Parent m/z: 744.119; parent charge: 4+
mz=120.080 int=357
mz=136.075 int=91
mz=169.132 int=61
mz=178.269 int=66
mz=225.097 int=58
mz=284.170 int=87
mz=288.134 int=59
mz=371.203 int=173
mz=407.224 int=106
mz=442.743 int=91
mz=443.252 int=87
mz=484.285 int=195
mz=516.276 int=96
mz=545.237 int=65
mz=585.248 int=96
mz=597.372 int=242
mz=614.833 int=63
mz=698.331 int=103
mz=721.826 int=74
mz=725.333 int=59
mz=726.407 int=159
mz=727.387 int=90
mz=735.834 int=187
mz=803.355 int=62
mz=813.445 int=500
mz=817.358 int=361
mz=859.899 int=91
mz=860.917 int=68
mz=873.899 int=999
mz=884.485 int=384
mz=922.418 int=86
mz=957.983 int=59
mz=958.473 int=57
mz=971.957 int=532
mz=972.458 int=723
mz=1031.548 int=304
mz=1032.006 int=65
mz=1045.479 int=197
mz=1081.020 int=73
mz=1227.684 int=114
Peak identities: 284.17 -> y2; 371.20 -> y3; 484.29 -> y4; 597.37 -> y5; 726.41 -> y6; 813.45 -> y7; 407.22 -> y7^2; 884.49 -> y8; 442.74 -> y8^2; 1031.55 -> y9; 516.28 -> y9^2; 1227.68 -> y11; 585.25 -> b5; 698.33 -> b6; 735.83 -> b14^2; 817.36 -> b15^2; 545.24 -> b15^3; 873.90 -> b16^2; 922.42 -> b17^2; 971.96 -> b18^2; 1045.48 -> b19^2; 1081.02 -> b20^2; 957.98 -> y17-17^2; 225.10 -> internal-SH; 443.25 -> internal-SEIL; 120.08 -> imm(F); 136.08 -> imm(Y); 972.46 -> b18^2 M+1
Call: GQDFHIAGESYAGHYIPVFASEILSHK
Est. probability: 99%
Modified residues: none; Elemental formula: C137H197N35O40; Calculated mass: 2972.4457 Da; Share of listed intensity explained: 89%; Order not shown by the fragments: G1-H5, A7-H14, H26-K27

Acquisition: Recorded for this sample: organism: Saccharomyces cerevisiae. The protease used was trypsin. Fragmentation mode: HCD.